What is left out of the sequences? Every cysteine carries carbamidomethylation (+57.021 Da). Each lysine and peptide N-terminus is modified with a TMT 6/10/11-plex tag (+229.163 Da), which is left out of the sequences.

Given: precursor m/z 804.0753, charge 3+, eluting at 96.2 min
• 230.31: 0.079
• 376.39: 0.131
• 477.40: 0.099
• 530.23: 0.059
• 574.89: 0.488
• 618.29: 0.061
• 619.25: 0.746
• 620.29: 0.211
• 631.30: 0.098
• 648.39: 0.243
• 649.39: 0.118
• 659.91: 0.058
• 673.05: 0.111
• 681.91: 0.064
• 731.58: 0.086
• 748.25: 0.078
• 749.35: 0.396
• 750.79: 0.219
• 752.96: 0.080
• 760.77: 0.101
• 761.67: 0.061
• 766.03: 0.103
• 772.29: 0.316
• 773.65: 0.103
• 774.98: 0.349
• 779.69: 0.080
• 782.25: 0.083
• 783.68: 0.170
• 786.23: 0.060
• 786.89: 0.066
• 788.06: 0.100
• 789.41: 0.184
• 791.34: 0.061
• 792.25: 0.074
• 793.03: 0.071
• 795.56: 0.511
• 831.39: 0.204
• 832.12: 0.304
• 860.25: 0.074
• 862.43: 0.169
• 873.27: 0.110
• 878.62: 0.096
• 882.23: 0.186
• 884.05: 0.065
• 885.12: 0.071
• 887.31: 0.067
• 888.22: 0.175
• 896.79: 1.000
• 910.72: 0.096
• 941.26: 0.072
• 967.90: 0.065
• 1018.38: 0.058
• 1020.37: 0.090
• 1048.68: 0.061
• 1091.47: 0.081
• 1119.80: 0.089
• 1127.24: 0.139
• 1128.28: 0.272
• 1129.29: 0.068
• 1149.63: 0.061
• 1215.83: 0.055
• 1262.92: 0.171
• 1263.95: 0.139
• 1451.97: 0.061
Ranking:
1. CNDEREDLTWITGNTK - 0.99
Formula: C96[13C]8H166N26[15N]2O35S
Calculated monoisotopic mass: 2409.2000 Da
Bond coverage: 11 of 15
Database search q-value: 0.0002
Protein match: RBR-type E3 ubiquitin transferase (PAPYR_10359, A0ABQ8UBV6)
Location: 247-262
Residues the ladder does not order: C1-D3, R5-D7
Fragment assignments: 376.39 is y1, 477.40 is y2, 574.89 is b7++, 619.25 is b3, 620.29 is b3 M+1, 631.30 is b8++ or y4-NH3, 648.39 is y4, 649.39 is y4 M+1, 673.05 is b9-H2O++, 681.91 is b9++, 748.25 is b4, 749.35 is y5, 766.03 is b10-H2O++, 774.98 is b10++, 831.39 is b11++, 832.12 is y12++, 862.43 is y6, 882.23 is b12++, 896.79 is y13++, 910.72 is b13++, 967.90 is b14++, 1048.68 is y7, 1149.63 is y8, 1262.92 is y9, 1263.95 is y9 M+1

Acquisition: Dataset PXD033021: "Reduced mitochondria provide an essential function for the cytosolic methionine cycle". Source species: Paratrimastix pyriformis. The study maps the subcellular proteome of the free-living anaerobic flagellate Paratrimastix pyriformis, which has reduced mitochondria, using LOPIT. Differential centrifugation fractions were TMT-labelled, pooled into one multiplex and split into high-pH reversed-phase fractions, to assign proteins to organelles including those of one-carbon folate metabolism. Digestion: trypsin. MS2 spectra: CID, acquired on Orbitrap Fusion. The fragment scans are low resolution (about ±0.5 m/z).